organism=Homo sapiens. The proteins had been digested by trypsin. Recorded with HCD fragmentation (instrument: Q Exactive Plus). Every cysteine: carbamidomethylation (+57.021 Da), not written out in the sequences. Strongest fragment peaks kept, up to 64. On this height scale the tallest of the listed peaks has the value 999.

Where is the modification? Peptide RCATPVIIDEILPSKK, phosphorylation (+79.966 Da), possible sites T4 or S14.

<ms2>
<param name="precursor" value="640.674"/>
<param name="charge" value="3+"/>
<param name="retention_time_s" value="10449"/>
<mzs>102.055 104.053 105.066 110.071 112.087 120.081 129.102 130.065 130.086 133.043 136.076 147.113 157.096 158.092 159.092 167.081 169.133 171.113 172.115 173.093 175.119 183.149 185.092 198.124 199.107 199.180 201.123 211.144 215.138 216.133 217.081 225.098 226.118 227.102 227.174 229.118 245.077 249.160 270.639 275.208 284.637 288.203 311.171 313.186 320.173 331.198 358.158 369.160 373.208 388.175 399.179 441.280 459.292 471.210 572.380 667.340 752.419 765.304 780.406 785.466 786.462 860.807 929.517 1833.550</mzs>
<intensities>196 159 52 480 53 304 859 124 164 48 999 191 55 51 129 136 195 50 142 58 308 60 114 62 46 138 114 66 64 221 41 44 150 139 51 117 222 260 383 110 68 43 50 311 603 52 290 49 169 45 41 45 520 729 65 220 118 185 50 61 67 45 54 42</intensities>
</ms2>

Modification at T4 explains y4 at 459.292, y5 at 572.380 and b6 at 765.304; modification at S14 does not. Modified at T4: RCAT[Phospho]PVIIDEILPSKK.

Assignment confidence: almost certain, 99%
Explained peaks:
y1	147.113
y2	275.208
y4	459.292
y5	572.380
y8	929.517
b3	388.175
b6	765.304
y1-18	129.102
y1-17	130.086
y4-18	441.280
b4-98	471.210
b5-98(2+)	284.637
b6-98	667.340
b7-98	780.406
internal PSK	313.186
internal IDE	358.158
Imm-E	102.055
Imm-R-17	112.087
Imm-C(cam)	133.043